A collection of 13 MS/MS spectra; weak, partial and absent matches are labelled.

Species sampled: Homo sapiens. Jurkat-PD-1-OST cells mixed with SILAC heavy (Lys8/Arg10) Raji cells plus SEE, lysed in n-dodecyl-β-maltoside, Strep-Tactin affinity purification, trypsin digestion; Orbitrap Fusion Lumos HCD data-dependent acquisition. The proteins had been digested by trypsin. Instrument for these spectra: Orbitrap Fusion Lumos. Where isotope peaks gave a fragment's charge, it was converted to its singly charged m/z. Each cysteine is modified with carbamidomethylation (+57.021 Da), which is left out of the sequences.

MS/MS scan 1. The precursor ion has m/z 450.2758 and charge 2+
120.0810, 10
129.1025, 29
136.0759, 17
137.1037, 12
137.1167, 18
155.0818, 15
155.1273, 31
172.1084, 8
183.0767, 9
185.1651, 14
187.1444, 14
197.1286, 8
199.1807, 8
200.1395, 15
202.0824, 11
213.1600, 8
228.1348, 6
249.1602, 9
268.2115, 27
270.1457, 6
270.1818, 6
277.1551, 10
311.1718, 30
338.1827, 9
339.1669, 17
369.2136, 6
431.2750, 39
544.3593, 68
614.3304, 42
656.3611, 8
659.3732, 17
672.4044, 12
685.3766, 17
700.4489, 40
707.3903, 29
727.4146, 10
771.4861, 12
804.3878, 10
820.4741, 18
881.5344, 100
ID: QAGVIYLK(+8.01) 0.99
Modified residues: a heavy SILAC label on K8 | Elemental formula: C36[13C]6H70N8[15N]2O11 | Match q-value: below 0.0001 | Source protein: Importin-7 (IPO7, O95373)
What each peak is:
136.0759	imm Y
137.1167	y1-H2O
155.1273	y1
172.1084	a2
183.0767	b2-NH3
185.1651	VI-CO internal
213.1600	VI internal
228.1348	AGV internal
249.1602	IY-CO internal
268.2115	y2
270.1818	GVI internal
277.1551	IY internal
338.1827	b4-H2O
339.1669	b4-NH3
431.2750	y3
544.3593	y4
614.3304	b6-H2O
700.4489	y6
727.4146	b7-H2O
771.4861	y7

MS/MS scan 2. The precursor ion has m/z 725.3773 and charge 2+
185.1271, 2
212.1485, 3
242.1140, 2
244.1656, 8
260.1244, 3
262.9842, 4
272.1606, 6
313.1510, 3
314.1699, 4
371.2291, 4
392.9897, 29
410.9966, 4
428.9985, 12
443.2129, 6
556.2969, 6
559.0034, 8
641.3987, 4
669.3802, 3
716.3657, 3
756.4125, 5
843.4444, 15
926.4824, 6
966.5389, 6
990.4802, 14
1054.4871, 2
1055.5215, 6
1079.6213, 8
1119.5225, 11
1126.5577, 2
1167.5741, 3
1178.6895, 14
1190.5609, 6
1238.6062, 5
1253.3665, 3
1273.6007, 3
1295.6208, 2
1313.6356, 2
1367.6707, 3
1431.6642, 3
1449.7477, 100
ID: R(+10.01)PGEEGTVMSLAGK(+8.01) 0.50 or something unlisted 0.50
What each peak is:
212.1485	y2
716.3657	p-H2O^2
1054.4871	b10
1167.5741	b11
1238.6062	b12
1295.6208	b13
1449.7477	p

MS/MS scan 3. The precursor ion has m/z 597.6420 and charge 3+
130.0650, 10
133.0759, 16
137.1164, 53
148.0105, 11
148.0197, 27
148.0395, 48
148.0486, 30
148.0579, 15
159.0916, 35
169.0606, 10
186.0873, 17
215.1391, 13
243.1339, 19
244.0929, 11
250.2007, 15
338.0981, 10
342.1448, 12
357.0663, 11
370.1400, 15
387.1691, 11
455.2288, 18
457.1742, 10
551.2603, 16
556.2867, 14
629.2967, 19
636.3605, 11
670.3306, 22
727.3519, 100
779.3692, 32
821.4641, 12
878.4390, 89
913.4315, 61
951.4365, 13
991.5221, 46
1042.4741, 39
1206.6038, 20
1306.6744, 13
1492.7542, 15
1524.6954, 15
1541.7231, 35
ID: LK(+8.01)PGTMIEWGNNWAR(+10.01) 0.99
Modified residues: a heavy SILAC label on K2 and a heavy SILAC label on R15 | Elemental formula: C68[13C]12H121N17[15N]6O21S | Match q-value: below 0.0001 | Source protein: Protein NipSnap homolog 1 (NIPSNAP1, Q9BPW8)
What each peak is:
159.0916	imm W
250.2007	b2
387.1691	PGTM internal
556.2867	y4
629.2967	PGTMIE internal
636.3605	b6
670.3306	y5
727.3519	y6
913.4315	y7
1042.4741	y8
1524.6954	y13-NH3
1541.7231	y13

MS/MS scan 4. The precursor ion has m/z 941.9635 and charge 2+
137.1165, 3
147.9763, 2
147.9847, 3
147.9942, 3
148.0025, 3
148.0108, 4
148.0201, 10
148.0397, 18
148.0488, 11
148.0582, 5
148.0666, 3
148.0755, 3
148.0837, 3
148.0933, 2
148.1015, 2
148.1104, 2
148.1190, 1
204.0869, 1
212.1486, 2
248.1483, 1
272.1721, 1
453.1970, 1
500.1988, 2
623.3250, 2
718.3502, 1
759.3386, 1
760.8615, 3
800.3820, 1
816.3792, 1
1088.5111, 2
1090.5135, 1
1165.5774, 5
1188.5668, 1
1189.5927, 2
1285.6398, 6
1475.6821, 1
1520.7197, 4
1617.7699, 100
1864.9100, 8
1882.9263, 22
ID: EK(+8.01)PPEEPTTWTGYFGK(+8.01) 0.75 or something unlisted 0.25
What each peak is:
137.1165	y1-H2O
212.1486	y2
248.1483	b2-H2O
453.1970	PPEE internal
718.3502	b6
760.8615	y13^2
800.3820	y14-H2O^2
1165.5774	y10
1520.7197	y13
1617.7699	y14
1882.9263	p

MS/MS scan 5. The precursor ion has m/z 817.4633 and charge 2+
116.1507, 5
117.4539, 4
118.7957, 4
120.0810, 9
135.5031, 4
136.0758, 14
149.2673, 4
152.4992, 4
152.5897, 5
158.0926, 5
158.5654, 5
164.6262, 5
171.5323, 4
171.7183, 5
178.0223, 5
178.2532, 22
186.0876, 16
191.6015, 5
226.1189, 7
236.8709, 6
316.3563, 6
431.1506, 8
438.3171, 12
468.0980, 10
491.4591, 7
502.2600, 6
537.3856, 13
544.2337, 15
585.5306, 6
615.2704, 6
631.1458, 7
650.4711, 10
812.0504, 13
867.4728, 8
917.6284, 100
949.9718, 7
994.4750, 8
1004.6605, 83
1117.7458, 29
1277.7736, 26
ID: NAGNCLSPAVIVGLLK(+8.01) 0.99
Modified residues: a heavy SILAC label on K16 | Elemental formula: C65[13C]6H124N18[15N]2O21S | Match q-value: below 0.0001 | Source protein: D-3-phosphoglycerate dehydrogenase (PHGDH, O43175)
What each peak is:
158.0926	a2
186.0876	b2
438.3171	y4
537.3856	y5
650.4711	y6
917.6284	y9
1004.6605	y10
1117.7458	y11
1277.7736	y12

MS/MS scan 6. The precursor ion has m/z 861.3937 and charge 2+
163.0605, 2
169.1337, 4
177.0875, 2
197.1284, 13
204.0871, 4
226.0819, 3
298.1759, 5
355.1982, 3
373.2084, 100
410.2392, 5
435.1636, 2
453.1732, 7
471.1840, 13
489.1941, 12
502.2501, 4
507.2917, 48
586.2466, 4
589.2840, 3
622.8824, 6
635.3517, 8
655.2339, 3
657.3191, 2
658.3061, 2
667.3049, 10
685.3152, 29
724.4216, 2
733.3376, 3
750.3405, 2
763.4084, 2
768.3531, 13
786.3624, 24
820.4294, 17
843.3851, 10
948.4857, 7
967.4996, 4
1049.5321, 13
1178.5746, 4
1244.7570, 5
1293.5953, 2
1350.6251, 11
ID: ENQGDETQGQQPPQR(+10.01) 0.90
Modified residues: a heavy SILAC label on R15 | Elemental formula: C61[13C]6H106N20[15N]4O29 | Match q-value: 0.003 | Source protein: Y-box-binding protein 1 (YBX1, P67809)
What each peak is:
226.0819	b2-H2O
410.2392	y3
507.2917	y4
635.3517	y5
655.2339	b6-H2O
667.3049	y12-NH3^2
763.4084	y6
820.4294	y7
948.4857	y8
1049.5321	y9
1178.5746	y10
1293.5953	y11
1350.6251	y12

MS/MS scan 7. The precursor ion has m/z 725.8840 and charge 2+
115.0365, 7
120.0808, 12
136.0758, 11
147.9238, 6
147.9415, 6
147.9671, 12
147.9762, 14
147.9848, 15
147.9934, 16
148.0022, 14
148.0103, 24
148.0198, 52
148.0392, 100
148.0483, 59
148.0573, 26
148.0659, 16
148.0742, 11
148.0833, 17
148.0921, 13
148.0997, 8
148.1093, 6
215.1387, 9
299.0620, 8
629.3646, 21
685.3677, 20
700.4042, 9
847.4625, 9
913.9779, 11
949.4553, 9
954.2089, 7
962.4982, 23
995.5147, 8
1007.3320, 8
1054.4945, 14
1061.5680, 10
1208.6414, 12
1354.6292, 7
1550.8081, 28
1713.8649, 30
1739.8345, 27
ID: EIFVDFAPFLSR(+10.01) 0.90
Modified residues: a heavy SILAC label on R12 | Elemental formula: C64[13C]6H101N11[15N]4O18 | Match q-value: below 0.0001
What each peak is:
120.0808	imm F
215.1387	a2
629.3646	y5
700.4042	y6
847.4625	y7
962.4982	y8
1061.5680	y9
1208.6414	y10

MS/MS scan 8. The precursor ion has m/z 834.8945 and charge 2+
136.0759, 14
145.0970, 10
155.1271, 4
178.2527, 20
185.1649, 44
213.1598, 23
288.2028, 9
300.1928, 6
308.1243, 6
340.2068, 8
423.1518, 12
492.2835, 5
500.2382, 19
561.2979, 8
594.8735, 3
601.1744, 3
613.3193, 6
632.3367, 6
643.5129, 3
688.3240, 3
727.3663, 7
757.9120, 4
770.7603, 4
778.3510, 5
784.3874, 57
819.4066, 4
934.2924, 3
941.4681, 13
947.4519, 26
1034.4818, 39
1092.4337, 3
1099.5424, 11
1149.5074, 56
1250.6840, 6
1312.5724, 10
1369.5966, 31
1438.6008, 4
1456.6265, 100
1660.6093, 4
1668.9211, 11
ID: LVSGYDSYGNICGQK(+8.01) 0.99
Modified residues: a heavy SILAC label on K15 | Elemental formula: C65[13C]6H109N17[15N]2O25S | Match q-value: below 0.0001 | Source protein: Choline transporter-like protein 1 (SLC44A1, Q8WWI5)
What each peak is:
136.0759	imm Y
155.1271	y1
185.1649	a2
213.1598	b2
300.1928	b3
308.1243	SGY internal
340.2068	y3
423.1518	SGYD internal
500.2382	y4
613.3193	y5
727.3663	y6
778.3510	y14^2
784.3874	y7
947.4519	y8
1034.4818	y9
1149.5074	y10
1312.5724	y11
1369.5966	y12
1456.6265	y13

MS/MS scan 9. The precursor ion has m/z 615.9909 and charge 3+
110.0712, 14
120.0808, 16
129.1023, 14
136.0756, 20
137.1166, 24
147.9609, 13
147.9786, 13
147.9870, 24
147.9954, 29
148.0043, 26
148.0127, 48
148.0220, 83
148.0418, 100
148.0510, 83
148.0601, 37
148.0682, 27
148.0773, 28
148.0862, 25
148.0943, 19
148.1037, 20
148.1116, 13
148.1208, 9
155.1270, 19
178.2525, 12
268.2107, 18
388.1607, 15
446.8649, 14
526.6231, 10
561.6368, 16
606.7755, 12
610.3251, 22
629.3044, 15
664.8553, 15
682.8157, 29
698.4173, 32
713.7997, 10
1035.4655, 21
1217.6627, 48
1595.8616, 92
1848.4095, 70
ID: YSHLQPGDHLTDITLK(+8.01) 0.99
Modified residues: a heavy SILAC label on K16 | Elemental formula: C76[13C]6H128N20[15N]2O26 | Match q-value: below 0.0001 | Source protein: Lysine--tRNA ligase (KARS1, Q15046)
What each peak is:
110.0712	imm H
136.0756	imm Y
137.1166	y1-H2O
155.1270	y1
268.2107	y2
388.1607	b3
561.6368	y15^3
629.3044	b5
664.8553	y12-NH3^2
682.8157	b12^2
698.4173	y6
1035.4655	b9
1217.6627	y11
1595.8616	y14

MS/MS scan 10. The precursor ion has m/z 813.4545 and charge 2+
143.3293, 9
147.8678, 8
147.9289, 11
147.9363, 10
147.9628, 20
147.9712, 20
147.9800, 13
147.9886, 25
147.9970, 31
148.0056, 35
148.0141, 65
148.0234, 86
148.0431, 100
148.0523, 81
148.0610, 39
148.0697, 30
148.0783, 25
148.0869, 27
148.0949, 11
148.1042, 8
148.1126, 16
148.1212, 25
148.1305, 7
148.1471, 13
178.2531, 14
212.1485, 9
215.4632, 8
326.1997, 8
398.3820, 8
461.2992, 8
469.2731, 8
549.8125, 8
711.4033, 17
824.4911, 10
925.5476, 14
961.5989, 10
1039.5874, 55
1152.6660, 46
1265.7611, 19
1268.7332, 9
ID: AMGTLLNTAISEVIGK(+8.01) 0.90
Modified residues: a heavy SILAC label on K16 | Elemental formula: C64[13C]6H124N16[15N]2O23S | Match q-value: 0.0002 | Source protein: Centromere/kinetochore protein zw10 homolog (ZW10, O43264)
What each peak is:
212.1485	y2
824.4911	y8
925.5476	y9
1039.5874	y10
1152.6660	y11
1265.7611	y12

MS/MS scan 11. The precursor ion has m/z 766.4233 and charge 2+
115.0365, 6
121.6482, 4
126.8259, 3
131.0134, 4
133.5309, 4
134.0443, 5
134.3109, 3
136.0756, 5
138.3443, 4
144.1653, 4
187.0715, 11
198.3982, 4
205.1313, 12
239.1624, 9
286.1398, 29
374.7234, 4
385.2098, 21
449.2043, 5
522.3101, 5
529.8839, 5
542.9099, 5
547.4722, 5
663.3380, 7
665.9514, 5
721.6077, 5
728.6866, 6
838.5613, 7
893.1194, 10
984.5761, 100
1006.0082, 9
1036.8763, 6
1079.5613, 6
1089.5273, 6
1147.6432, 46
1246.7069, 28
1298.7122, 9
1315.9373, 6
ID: DAVVYPILVEFTR(+10.01) 0.85 or something unlisted 0.15
Modified residues: a heavy SILAC label on R13 | Elemental formula: C66[13C]6H112N12[15N]4O20 | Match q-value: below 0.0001 | Source protein: Hypoxia up-regulated protein 1 (HYOU1, Q9Y4L1)
What each peak is:
136.0756	imm Y
187.0715	b2
286.1398	b3
385.2098	b4
984.5761	y8
1147.6432	y9
1246.7069	y10

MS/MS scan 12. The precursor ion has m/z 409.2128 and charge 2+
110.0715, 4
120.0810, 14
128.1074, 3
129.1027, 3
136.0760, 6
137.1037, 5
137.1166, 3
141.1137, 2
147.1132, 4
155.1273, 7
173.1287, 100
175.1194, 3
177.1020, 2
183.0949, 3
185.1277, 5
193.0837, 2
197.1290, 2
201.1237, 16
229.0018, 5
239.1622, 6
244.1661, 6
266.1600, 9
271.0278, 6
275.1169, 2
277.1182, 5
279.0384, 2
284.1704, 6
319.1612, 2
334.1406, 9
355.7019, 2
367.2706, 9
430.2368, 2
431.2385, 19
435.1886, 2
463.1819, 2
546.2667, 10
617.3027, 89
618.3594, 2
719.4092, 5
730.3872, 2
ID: SLADFEK(+8.01) 0.99
Modified residues: a heavy SILAC label on K7 | Elemental formula: C30[13C]6H56N6[15N]2O13 | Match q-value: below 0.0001 | Source protein: 26S proteasome non-ATPase regulatory subunit 11 (PSMD11, O00231)
What each peak is:
120.0810	imm F
137.1166	y1-H2O
155.1273	y1
173.1287	a2
185.1277	LA internal
201.1237	b2
244.1661	a3
266.1600	y2-H2O
277.1182	FE internal
284.1704	y2
334.1406	ADF internal
431.2385	y3
463.1819	ADFE internal
546.2667	y4
617.3027	y5
730.3872	y6

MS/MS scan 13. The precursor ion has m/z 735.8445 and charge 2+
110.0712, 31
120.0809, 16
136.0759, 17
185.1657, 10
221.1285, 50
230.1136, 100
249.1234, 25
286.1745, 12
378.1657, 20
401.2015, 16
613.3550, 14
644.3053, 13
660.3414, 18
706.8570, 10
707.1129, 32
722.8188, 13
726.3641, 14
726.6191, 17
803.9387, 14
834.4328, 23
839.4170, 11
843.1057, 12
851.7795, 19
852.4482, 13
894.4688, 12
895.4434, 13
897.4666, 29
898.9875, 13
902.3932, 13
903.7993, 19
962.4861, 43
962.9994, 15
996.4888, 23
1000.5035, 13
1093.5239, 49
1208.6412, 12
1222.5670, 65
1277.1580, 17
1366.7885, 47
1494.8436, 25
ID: TFEMSDFIVDTR(+10.01) 0.99
Modified residues: a heavy SILAC label on R12 | Elemental formula: C58[13C]6H97N11[15N]4O22S | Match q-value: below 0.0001 | Source protein: Filamin-B (FLNB, O75369)
What each peak is:
120.0809	imm F
221.1285	a2
249.1234	b2
286.1745	y2
378.1657	b3
401.2015	y3
613.3550	y5
962.4861	y8
1093.5239	y9
1222.5670	y10